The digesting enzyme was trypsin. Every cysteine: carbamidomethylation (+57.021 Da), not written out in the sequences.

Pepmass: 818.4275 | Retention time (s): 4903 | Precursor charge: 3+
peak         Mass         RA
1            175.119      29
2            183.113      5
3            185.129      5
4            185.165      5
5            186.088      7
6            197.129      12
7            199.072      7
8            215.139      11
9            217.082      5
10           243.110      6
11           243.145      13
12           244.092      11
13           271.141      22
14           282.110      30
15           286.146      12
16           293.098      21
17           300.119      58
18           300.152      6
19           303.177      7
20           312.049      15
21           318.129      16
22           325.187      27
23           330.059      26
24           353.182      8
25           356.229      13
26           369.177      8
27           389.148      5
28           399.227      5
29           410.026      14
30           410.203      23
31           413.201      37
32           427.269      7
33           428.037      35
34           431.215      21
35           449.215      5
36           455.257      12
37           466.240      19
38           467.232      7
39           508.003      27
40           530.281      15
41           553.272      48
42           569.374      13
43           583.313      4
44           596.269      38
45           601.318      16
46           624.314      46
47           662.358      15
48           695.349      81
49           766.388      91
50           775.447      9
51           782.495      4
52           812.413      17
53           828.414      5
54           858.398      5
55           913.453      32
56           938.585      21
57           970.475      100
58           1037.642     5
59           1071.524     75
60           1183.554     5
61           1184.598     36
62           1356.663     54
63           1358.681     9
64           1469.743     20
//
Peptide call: DTTLVALGGGVIGDLTGFAAASYQR (confident)
PTMs: none
Elemental formula: C108H173N29O36
Calculated mass: 2452.2598 Da
Precursor error: +0.4 ppm
Matched intensity: 66%
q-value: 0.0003
Measured neutral mass: 2452.261 Da
Fragment annotation: y1 175.119 | int. AL 185.129 | int. TL-H2O 197.129 | b2-H2O 199.072 | int. TL 215.139 | b2 217.082 | int. GGGV 271.141 | y2-NH3 286.146 | b3-H2O 300.119 | y2 303.177 | b3 318.129 | int. IGDL 399.227 | b4-H2O 413.201 | b4 431.215 | y3-NH3 449.215 | y3 466.240 | b5 530.281 | y4 553.272 | b6-H2O 583.313 | b6 601.318 | y5 624.314 | y6 695.349 | y7 766.388 | prec-H2O+++ 812.413 | y8 913.453 | y9 970.475 | y10 1071.524 | y11 1184.598 | y13 1356.663 | y14 1469.743